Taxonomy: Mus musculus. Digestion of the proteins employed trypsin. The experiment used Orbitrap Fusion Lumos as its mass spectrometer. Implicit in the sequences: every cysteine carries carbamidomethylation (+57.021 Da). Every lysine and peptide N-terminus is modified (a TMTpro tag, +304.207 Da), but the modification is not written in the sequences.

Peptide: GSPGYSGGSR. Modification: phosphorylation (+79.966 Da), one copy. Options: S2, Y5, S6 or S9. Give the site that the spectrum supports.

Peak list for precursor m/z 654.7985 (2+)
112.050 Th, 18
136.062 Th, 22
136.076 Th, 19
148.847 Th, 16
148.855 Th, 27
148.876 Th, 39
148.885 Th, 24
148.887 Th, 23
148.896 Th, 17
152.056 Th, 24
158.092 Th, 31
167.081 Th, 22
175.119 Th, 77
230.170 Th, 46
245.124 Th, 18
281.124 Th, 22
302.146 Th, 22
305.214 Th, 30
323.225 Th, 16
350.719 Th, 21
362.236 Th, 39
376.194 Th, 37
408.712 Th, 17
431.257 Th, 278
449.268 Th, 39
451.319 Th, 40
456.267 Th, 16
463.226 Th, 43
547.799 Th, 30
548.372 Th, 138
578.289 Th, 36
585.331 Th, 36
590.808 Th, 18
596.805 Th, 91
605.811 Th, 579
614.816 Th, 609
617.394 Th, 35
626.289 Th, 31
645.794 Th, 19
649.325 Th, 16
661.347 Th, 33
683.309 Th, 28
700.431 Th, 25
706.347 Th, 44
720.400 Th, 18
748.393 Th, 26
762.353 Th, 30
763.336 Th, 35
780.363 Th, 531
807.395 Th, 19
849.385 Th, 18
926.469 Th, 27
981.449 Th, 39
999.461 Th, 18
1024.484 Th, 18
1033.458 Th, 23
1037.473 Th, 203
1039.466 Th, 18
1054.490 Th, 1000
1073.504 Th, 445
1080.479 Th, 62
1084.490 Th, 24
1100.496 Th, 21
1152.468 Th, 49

The fragment evidence, b3 at 626.289, b4 at 683.309 and y8 at 780.363, agrees with S2 but not with Y5. On the basis of y5 at 463.226, b3 at 626.289 and y8 at 780.363, the site that fits is S2, not S6. Judged by y4 at 376.194, y5 at 463.226 and y8 at 780.363, the fit is to S2 and not to S9. Modified at S2: GS[Phospho]PGYSGGSR.

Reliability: confident
Ion assignments:
imm Y	136.076
y1-NH3	158.092
y1	175.119
y2-NH3	245.124
y3-NH3	302.146
cleaved tag	305.214
b1	362.236
y4	376.194
b2-H3PO4	431.257
y5	463.226
b4-H3PO4	585.331
prec-H3PO4(2+)	605.811
b3	626.289
prec-H2O(2+)	645.794
b4	683.309
b5-H3PO4	748.393
y8-H2O	762.353
y8-NH3	763.336
y8	780.363
y9-H3PO4	849.385